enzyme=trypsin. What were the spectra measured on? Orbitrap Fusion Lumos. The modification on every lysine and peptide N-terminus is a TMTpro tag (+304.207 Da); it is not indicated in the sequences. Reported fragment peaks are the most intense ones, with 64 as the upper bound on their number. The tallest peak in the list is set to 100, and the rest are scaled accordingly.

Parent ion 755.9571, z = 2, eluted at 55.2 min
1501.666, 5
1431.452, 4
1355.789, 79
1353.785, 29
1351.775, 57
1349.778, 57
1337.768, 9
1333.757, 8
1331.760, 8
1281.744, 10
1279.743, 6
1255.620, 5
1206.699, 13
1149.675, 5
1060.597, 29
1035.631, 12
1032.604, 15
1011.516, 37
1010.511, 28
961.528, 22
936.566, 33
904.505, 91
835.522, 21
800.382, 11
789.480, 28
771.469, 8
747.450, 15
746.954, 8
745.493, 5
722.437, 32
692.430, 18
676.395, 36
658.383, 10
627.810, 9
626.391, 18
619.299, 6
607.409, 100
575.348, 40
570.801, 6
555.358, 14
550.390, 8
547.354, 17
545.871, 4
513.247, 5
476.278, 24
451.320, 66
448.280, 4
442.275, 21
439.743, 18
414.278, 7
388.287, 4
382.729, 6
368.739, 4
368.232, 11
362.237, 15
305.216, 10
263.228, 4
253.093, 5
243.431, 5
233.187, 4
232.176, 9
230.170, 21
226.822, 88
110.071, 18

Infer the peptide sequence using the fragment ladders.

The precursor's neutral mass is 1509.900 Da, given m/z 755.9571 and charge 2+.

Reading the y ions from the C-terminus, with water plus a proton (19.018) as the start:
y1 451.320: +432.302 = K(+304.21)
y2 550.390: +99.070 = V
y3 607.409: +57.019 = G
y4 722.437: +115.028 = maybe D
y5 835.522: +113.085 = L/I
y6 936.566: +101.044 = T
y7 1035.631: +99.065 = V
y8 1149.675: +114.044 = N
From the last y ion to the whole peptide (MH+): 361.23 = G with the terminal +304.21

b series, N-terminal residue first, counted from a proton (1.007):
b1 362.237: +361.230 = G with the terminal +304.21
b2 476.278: +114.041 = N
b3 575.348: +99.070 = V
b4 676.395: +101.047 = T
b5 789.480: +113.085 = L/I
b6 904.505: +115.025 = maybe D
b7 961.528: +57.023 = G
b8 1060.597: +99.069 = V
Taking water and the last b ion from MH+ leaves 432.30 = K(+304.21)

Together the steps give GNVTL{115.025}GVK, with each open stretch written as its mass. Read L as L or I.

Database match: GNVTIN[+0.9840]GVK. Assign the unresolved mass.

115.025 = N[+0.9840] (calculated 115.027)
The whole peptide comes to 1509.901 Da, against 1509.900 measured.

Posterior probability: 99%
Marked peaks: 451.32 -> y1 | 550.39 -> y2 | 607.41 -> y3 | 722.44 -> y4 | 835.52 -> y5 | 936.57 -> y6 | 1035.63 -> y7 | 1149.68 -> y8 | 362.24 -> b1 | 476.28 -> b2 | 575.35 -> b3 | 676.40 -> b4 | 789.48 -> b5 | 904.51 -> b6 | 961.53 -> b7 | 1060.60 -> b8 | 658.38 -> b4-H2O | 771.47 -> b5-H2O | 448.28 -> a2 | 547.35 -> a3 | 1032.60 -> a8 | 746.95 -> precursor-H2O++ | 747.45 -> precursor-NH3++ | 305.22 -> cleaved tag